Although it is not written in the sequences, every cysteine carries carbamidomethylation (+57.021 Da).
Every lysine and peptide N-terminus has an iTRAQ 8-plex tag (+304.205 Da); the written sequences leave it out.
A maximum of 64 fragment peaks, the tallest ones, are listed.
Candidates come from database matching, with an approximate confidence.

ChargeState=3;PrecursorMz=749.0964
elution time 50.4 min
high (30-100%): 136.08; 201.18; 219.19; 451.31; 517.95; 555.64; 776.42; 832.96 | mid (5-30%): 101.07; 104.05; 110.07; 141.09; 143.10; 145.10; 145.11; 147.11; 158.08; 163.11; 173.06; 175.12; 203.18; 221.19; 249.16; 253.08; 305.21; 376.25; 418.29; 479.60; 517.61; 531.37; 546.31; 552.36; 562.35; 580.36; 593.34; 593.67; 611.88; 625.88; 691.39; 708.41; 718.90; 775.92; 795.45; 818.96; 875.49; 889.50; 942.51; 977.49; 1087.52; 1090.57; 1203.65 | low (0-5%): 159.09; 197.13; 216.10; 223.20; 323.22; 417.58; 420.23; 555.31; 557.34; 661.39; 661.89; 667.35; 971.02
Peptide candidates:
- DINTGDGIIIYTITK [65%]
Fragment matches: 451.31 (y1), 552.36 (y2), 420.23 (b1), 977.49 (b7), 1090.57 (b8), 1203.65 (b9), 136.08 (imm Y)

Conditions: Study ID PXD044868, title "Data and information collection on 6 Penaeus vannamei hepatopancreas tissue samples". Biological source: Penaeus vannamei. Experimental condition: material: hepatopancreas; treatment: white spot syndrome virus infection; time: 12 h post infection. The peptides come from proteins digested with trypsin. Measured on Q Exactive HF.